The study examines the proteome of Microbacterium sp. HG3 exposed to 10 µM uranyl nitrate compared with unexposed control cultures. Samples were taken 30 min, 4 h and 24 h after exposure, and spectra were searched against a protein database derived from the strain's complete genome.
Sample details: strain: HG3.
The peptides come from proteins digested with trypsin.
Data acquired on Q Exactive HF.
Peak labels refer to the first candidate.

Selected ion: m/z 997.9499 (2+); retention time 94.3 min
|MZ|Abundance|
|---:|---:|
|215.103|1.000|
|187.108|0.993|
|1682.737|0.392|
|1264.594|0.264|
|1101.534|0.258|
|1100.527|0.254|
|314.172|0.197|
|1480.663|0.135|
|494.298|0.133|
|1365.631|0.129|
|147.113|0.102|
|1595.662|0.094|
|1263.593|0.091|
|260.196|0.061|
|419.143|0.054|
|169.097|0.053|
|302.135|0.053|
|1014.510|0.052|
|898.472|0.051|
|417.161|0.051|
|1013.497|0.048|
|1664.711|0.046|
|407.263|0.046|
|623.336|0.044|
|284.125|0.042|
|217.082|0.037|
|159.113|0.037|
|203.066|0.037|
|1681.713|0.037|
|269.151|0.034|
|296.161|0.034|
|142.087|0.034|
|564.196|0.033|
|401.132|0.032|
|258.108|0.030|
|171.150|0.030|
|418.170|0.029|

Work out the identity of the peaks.
y1 +K at 147.11 | y2 +L at 260.20 | y3 +F at 407.26 | y4 +S at 494.30 | y5 +E at 623.34 | y7 +FQ at 898.47 | y8 +D at 1013.50 | y9 +S at 1100.53 | y10 +Y at 1263.59 | y14 at 1681.71 | b2 +DV at 215.10 | b3 +V at 314.17 | y14-NH3 at 1664.71 | b3-H2O at 296.16 | a2 at 187.11 | internal SD at 203.07 | internal DT at 217.08 | internal QE at 258.11 | internal VSD-H2O at 284.13 | internal VSD at 302.14 | internal VSDD at 417.16 | internal SDDT at 419.14 | y9 iso1 at 1101.53

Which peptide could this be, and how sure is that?
DVVSDDTYSDFQESFLK
Chance of being right: 99%

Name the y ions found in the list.
y1, y2, y3, y4, y5, y7, y8, y9, y10 and y14.

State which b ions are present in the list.
b2 and b3.

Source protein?
Solute-binding protein (MLI01_00560, A0A4Y4B0A1, Microbacterium maritypicum), residues 118 to 134.